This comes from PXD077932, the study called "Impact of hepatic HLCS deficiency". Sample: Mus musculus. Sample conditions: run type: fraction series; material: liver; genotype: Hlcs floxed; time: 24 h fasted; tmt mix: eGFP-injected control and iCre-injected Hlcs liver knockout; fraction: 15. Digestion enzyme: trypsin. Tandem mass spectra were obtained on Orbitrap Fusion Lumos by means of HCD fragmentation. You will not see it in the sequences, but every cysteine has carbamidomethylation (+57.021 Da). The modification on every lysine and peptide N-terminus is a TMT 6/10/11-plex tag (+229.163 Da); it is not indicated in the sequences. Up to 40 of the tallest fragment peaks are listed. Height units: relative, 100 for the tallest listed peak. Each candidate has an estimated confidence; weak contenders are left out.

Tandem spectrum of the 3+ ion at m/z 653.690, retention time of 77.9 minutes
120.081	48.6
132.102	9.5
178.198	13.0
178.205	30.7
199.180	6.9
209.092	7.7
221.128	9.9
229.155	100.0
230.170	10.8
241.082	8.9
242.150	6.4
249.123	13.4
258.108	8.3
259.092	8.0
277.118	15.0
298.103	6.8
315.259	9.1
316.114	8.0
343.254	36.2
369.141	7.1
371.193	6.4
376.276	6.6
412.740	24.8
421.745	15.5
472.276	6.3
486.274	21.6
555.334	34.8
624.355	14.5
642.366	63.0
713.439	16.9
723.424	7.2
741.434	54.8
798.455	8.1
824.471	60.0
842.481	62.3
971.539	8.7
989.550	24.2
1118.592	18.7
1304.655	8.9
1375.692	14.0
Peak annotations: 132.102 (y1+), 229.155 (y2+), 343.254 (b1+), 555.334 (b3+), 642.366 (b4+), 741.434 (b5+), 842.481 (b6+), 989.550 (b7+), 1118.592 (b8+), 1304.655 (b10+), 1375.692 (b11+), 624.355 (b4-H2O+), 723.424 (b5-H2O+), 824.471 (b6-H2O+), 971.539 (b7-H2O+), 315.259 (a1+), 713.439 (a5+), 221.128 (TF-CO internal), 241.082 (EE-H2O internal), 242.150 (GAL internal), 249.123 (TF internal), 258.108 (EGA internal), 259.092 (EE internal), 277.118 (FE internal), 298.103 (EEG-H2O internal), 316.114 (EEG internal), 371.193 (EGAL internal), 120.081 (Imm-F), 230.170 (whole tag)
Candidates:
- LPDSVTFEEGALIEPL, 99%
Elemental formula: C87[13C]4H144N17[15N]O29; Monoisotopic mass: 1958.0451 Da; Matched intensity: 82%; Bond coverage: 11 of 15; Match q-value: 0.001; Protein: Sorbitol dehydrogenase (Sord, Q64442); Position in protein: 143-158; Protein's organism: Mus musculus; Measured neutral mass: 1958.048 Da; Order not fixed by the main ion series: P2-D3, E9-G10, L12-E14